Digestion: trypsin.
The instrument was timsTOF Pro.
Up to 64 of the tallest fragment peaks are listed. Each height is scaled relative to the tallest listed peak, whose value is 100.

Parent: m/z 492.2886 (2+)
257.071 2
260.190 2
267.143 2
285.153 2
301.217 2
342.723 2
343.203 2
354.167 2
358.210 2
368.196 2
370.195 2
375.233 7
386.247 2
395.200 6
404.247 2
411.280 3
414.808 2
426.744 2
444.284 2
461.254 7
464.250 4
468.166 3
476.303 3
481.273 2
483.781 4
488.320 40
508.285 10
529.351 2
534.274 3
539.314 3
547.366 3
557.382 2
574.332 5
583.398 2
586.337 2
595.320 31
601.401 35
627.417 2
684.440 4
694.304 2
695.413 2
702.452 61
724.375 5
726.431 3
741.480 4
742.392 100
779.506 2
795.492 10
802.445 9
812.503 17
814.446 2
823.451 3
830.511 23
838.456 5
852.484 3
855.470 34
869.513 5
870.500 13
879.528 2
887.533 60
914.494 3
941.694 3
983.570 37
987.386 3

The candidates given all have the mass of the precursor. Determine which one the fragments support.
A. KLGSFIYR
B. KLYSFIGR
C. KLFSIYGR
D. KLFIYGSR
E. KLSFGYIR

Candidate C, KLFSIYGR.

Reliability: 98%
Interpreted peaks:
y3+	395.200
precursor-NH3++	483.781
y4+	508.285
y5+	595.320
y6-H2O+	724.375
y6+	742.392
y7-NH3+	838.456
y7+	855.470
precursor+	983.570